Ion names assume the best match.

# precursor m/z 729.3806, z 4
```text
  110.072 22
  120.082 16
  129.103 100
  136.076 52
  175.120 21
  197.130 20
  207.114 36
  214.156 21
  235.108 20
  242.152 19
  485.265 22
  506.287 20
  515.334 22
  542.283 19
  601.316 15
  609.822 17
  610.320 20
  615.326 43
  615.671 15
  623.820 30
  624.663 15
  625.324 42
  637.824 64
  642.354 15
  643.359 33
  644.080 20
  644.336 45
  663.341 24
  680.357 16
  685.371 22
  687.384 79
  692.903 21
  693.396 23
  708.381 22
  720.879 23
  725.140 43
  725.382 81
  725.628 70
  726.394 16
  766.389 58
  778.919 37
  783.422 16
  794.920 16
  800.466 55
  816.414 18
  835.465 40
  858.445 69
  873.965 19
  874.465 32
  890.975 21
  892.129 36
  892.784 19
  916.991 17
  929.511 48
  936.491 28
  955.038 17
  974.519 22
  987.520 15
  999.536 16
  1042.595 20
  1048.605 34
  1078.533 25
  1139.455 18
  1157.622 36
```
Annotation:
imm(H) 110.072
imm(F) 120.082
imm(Y) 136.076
y1 175.120
a2 214.156
b2 242.152
y4 506.287
y12-H2O++ 708.381
y16++ 873.965
y16++ isotope 874.465
y8 987.520
Proposed sequence: QLTPEMAFHLGQAGAYVLSKEHPHPR - low

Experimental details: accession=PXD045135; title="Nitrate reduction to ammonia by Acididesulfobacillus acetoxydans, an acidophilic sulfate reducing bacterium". Material from Acididesulfobacillus acetoxydans was analysed. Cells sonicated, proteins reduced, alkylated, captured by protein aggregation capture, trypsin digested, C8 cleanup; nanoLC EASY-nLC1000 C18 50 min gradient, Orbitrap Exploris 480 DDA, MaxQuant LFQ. The sample: strain: DSM 29876; material: cells; medium: anoxic basal medium with glycerol and yeast extract; time: mid-exponential phase; treatment: sulfate as electron acceptor (20 mM sulfate). Digested with trypsin. For these measurements the instrument was Orbitrap Exploris 480 and fragmentation was done by HCD.